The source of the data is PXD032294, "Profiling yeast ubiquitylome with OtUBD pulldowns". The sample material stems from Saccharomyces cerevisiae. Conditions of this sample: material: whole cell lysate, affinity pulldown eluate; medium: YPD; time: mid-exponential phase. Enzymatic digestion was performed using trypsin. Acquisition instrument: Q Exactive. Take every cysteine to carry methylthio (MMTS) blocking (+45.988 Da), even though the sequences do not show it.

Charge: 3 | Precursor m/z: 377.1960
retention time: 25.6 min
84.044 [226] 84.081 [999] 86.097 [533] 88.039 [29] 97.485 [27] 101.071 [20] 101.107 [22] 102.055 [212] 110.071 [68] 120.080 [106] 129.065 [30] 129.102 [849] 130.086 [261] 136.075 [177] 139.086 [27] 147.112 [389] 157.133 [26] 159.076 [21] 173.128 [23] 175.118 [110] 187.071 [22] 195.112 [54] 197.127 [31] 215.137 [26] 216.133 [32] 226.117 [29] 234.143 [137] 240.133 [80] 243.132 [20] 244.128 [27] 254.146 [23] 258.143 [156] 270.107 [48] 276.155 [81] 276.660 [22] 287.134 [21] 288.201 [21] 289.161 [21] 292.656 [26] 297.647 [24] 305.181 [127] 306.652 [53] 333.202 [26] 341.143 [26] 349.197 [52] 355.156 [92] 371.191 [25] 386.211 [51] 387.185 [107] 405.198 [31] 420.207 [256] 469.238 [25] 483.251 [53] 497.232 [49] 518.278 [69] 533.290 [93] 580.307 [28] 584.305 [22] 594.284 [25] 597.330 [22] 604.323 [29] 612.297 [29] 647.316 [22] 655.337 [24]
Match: [Gln->pyro-Glu]-QKDKELEEK
Certainty: very high
Theoretical neutral mass: 1128.5663 Da | Precursor mass error: -0.1 ppm | Bond coverage: 7 of 8 | Protein: MICOS complex subunit MIC60 (MIC60, P36112) | Location: 245-253 | Measured neutral mass: 1128.566 Da
Interpreted peaks: [(84.044, "a1"), (84.081, "imm K-NH3"), (86.097, "imm L/I"), (88.039, "imm D"), (101.071, "imm Q"), (101.107, "imm K"), (102.055, "imm E"), (129.102, "y1-H2O"), (130.086, "y1-NH3"), (147.112, "y1"), (240.133, "b2"), (258.143, "y2-H2O"), (276.155, "y2"), (297.647, "b5-H2O^2+"), (306.652, "b5^2+"), (355.156, "b3"), (371.191, "precursor-H2O^3+"), (387.185, "y3-H2O"), (405.198, "y3"), (483.251, "b4"), (518.278, "y4"), (594.284, "b5-H2O"), (612.297, "b5"), (647.316, "y5")]
Likely co-fragmented peptide: KKPGDALDASK, 3+, precursor 377.21. Ions: y2 234.143, y3 305.181, y4 420.207, y5 533.290, b6 597.330, y6 604.323